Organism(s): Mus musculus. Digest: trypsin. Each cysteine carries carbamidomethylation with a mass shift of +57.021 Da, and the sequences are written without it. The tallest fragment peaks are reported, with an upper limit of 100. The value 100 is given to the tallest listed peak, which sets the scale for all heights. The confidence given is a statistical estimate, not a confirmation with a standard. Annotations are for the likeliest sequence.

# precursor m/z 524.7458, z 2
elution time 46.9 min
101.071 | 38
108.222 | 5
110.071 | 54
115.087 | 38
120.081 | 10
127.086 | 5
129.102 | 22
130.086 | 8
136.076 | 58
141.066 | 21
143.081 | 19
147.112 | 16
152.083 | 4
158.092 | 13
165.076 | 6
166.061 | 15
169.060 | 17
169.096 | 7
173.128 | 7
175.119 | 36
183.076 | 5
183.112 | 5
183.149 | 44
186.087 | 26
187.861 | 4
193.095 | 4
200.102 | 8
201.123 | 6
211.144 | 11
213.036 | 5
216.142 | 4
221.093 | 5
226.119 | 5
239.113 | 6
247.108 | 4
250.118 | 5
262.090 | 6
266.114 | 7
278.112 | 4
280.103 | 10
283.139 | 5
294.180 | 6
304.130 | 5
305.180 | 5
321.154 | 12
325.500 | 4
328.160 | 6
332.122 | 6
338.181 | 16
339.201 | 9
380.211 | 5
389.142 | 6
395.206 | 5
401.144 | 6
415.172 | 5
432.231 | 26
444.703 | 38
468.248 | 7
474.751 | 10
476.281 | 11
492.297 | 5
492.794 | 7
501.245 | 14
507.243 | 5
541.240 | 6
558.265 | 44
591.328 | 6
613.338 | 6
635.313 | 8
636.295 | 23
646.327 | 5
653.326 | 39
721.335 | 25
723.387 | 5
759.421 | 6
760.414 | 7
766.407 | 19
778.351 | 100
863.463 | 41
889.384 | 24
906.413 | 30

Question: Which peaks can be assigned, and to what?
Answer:
| m/z | ion |
|---|---|
| 101.071 | imm. Q |
| 115.087 | a2 |
| 136.076 | imm. Y |
| 143.081 | b2 |
| 158.092 | y1-NH3 |
| 175.119 | y1 |
| 278.112 | int(GYG) |
| 321.154 | y2-NH3 |
| 328.160 | b4 |
| 338.181 | y2 |
| 501.245 | y3 |
| 541.240 | y4-NH3 |
| 558.265 | y4 |
| 721.335 | y5 |
| 778.351 | y6 |
| 889.384 | y7-NH3 |
| 906.413 | y7 |

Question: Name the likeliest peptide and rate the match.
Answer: AAQGYGYYR (near certain)